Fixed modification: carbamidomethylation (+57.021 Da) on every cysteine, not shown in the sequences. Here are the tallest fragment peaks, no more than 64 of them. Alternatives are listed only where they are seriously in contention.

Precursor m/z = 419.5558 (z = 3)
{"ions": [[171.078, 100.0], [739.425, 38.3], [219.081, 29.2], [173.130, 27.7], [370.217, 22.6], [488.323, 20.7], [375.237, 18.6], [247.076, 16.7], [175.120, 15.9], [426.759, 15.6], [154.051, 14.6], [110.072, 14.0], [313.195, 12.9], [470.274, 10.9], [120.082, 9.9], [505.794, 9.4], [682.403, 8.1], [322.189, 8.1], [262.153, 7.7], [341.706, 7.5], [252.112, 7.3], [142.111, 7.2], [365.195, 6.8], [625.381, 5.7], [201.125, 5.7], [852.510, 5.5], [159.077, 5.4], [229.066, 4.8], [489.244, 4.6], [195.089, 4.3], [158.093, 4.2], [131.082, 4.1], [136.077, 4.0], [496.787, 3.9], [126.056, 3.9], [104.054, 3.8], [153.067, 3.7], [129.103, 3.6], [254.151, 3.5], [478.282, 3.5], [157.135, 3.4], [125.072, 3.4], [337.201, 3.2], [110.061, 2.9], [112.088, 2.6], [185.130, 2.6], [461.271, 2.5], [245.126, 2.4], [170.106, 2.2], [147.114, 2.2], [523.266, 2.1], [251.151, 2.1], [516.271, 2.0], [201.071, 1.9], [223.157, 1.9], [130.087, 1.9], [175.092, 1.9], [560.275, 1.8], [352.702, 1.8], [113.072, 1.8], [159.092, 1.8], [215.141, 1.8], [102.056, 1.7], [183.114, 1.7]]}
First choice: N[+0.9840]MASLGGHIISR
Probability: 0.99
Modified residues: deamidation on N1
Formula: C52H89N17O17S
Precursor mass error: +8.9 ppm
Intensity explained: 63%
Species: Homo sapiens
Neutral mass: 1255.646 Da
Fragment assignments: 739.425: y7+, 219.081: a2+, 173.130: int(SL-CO), 370.217: y7++, 488.323: y4+, 375.237: y3+, 247.076: b2+, 175.120: y1+, 426.759: y8++, 110.072: imm(H), 313.195: y5++, 470.274: y9++, 505.794: y10++, 682.403: y6+, 262.153: y2+, 341.706: y6++, 252.112: int(GGH), 365.195: int(LGGH), 625.381: y5+, 201.125: int(SL), 852.510: y8+, 159.077: int(AS), 229.066: b2-H2O+, 195.089: int(GH), 158.093: y1-NH3+, 131.082: int(AS-CO), 496.787: y10-H2O++, 104.054: imm(M), 112.088: imm(R-NH3), 461.271: y9-H2O++, 245.126: y2-NH3+, 251.151: int(HI), 223.157: int(HI-CO), 183.114: int(SL-H2O)

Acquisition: The sample derives from Homo sapiens. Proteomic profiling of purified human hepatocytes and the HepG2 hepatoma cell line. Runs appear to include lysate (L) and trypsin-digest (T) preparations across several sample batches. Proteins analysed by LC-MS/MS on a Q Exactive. Conditions of this sample: method: Q Exactive, LC-MS/MS. The sample was digested using trypsin. Peptide fragmentation: HCD.